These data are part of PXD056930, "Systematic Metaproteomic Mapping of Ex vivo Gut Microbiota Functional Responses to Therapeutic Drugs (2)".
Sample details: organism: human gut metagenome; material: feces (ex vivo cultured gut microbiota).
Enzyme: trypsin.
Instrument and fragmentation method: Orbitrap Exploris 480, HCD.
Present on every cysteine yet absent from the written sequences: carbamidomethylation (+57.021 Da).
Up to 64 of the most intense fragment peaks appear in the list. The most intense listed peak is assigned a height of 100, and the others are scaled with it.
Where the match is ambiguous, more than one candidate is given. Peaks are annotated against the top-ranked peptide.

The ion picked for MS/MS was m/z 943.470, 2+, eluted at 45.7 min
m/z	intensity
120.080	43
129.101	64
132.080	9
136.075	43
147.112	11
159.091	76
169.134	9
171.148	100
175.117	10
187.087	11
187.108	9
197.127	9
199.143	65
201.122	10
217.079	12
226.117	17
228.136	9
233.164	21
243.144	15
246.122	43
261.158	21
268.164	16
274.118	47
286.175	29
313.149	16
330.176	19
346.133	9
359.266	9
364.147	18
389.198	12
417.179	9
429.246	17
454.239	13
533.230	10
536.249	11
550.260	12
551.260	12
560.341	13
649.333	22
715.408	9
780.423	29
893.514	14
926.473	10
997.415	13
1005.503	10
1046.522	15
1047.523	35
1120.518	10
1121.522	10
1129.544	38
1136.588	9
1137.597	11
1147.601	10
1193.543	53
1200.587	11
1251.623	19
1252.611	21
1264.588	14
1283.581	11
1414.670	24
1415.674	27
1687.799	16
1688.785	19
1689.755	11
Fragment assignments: a2 (171.148), W immonium (159.091), b2 (199.143), Y immonium (136.075), y7 (780.423), b3 (286.175), y12 M+1 (1415.674), y12 (1414.670), SNK internal (330.176), y11 (1251.623), SNKV internal (429.246), b3-H2O (268.164), y14 (1687.799), y8 (893.514), b4-H2O (454.239), y5 (560.341), y10 M+1 (1137.597), VSWY internal (536.249), y3 (359.266), y10 (1136.588)
Peptide call: VVSWYDNEIGYSNKVL
Conf.: 0.99
Modified residues: none | Elemental formula: C87H128N20O27 | Theoretical neutral mass: 1884.9258 Da | Matched intensity: 41% | Backbone bonds with an ion: 9 of 15 | Order not shown by the fragments: N7-E8, G10-Y11, S12-N13, K14-L16